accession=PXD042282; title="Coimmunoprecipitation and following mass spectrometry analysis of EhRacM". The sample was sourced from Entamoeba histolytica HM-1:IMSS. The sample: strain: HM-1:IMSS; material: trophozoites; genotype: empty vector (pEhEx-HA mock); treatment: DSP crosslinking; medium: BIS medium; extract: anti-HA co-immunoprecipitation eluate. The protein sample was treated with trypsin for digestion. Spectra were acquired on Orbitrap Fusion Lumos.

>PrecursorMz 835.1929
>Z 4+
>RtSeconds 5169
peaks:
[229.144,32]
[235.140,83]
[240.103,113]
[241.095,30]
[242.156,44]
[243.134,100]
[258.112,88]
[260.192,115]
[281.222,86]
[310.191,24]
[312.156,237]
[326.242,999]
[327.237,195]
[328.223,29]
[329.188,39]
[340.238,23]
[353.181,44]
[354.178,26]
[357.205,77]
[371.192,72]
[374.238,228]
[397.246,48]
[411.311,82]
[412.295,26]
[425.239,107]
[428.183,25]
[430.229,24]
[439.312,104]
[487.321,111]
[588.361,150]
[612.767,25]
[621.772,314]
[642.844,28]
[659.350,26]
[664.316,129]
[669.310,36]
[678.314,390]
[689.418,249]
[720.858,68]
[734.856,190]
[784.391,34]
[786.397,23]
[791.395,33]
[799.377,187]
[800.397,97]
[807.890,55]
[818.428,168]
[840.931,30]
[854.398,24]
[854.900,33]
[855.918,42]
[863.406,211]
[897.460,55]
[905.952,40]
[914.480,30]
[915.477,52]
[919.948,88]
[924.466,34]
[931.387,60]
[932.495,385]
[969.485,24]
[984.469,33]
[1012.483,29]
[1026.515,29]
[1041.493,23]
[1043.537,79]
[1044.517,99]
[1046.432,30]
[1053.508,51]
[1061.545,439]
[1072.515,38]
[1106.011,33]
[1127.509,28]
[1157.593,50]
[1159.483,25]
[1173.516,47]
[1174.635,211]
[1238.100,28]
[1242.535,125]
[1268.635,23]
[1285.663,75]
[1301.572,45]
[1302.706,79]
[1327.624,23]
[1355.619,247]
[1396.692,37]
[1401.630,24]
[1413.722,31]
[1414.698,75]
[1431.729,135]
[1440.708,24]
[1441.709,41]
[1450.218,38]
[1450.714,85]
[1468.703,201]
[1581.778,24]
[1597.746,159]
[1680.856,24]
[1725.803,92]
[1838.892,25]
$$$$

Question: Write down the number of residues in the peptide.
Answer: 29 residues long.

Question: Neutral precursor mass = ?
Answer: Evaluating 4 × (m/z − 1.00728) gives 3336.742 Da.

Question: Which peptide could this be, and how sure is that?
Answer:
1. IIVIPVDLPHTHDDDLIEQLENETTLNIK (prob. 0.99)

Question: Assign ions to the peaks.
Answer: [(326.24, "b3"), (1061.55, "y9"), (932.50, "y8"), (689.42, "y6"), (312.16, "internal PVD"), (374.24, "y3"), (1174.64, "y10"), (588.36, "y5"), (1431.73, "y12"), (260.19, "y2"), (487.32, "y4"), (425.24, "internal IPVD"), (243.13, "internal IE"), (1044.52, "y9-NH3"), (1450.71, "y25^2+ isotope"), (1302.71, "y11"), (1043.54, "y9-H2O"), (1285.66, "y11-NH3"), (1414.70, "y12-NH3"), (371.19, "internal IEQ"), (897.46, "b16^2+"), (915.48, "y8-NH3"), (1157.59, "y10-NH3"), (353.18, "internal IEQ-H2O"), (1441.71, "y25-NH3^2+"), (1450.22, "y25^2+"), (1413.72, "y12-H2O"), (840.93, "b15^2+"), (914.48, "y8-H2O"), (1238.10, "y21^2+"), (642.84, "y11-H2O^2+"), (659.35, "internal PVDLPH"), (1680.86, "b15"), (430.23, "internal TTLN")]